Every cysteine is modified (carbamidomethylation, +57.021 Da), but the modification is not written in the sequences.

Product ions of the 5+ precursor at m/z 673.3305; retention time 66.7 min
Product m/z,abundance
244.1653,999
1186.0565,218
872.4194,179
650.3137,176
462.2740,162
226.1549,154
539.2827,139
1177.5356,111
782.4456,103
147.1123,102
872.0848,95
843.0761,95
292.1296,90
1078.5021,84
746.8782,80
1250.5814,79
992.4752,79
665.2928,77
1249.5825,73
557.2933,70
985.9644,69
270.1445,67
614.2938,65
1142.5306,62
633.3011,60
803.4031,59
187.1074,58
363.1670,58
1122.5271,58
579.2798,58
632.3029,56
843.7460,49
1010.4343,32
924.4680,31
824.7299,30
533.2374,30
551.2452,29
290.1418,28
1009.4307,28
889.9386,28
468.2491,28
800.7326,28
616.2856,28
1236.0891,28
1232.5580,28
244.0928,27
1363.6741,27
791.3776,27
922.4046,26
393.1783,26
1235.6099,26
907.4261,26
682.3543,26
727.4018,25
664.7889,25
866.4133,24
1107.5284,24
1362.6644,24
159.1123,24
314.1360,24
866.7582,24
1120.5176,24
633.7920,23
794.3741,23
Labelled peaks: 147.1123 -> y(1), 159.1123 -> a(2), 187.1074 -> b(2), 226.1549 -> y(2)-H2O, 244.1653 -> y(2), 270.1445 -> b(3)-H2O, 292.1296 -> YQ internal, 314.1360 -> PTD internal, 363.1670 -> YQA internal, 393.1783 -> TYQ internal, 539.2827 -> y(5)-H2O, 557.2933 -> y(5), 579.2798 -> b(5), 632.3029 -> b(6)-H2O, 650.3137 -> b(6), 682.3543 -> y(12)(2+), 746.8782 -> y(13)(2+), 782.4456 -> y(7), 803.4031 -> y(14)(2+), 843.0761 -> y(24)(3+), 872.0848 -> y(25)(3+), 872.4194 -> y(25)(3+) M+1, 924.4680 -> y(16)(2+), 1107.5284 -> y(20)(2+), 1235.6099 -> y(23)(2+), 1363.6741 -> y(12)
Interpretation: VSTYQAVSGAGQGGHDELIEQTTNHPKPTDPK (fairly confident)
Modifications: none
Elemental formula: C143H224N42O52
Precursor mass error: -0.4 ppm
Share of listed intensity explained: 60%
Cleavages seen: 15 of 31
Protein match: Aspartate-semialdehyde dehydrogenase (asd, Q6MQI2)
Organism: Bdellovibrio bacteriovorus
Observed mass: 3361.616 Da

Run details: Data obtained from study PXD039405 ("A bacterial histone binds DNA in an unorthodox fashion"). Protein digestion was performed with trypsin. MS/MS fragmentation: HCD.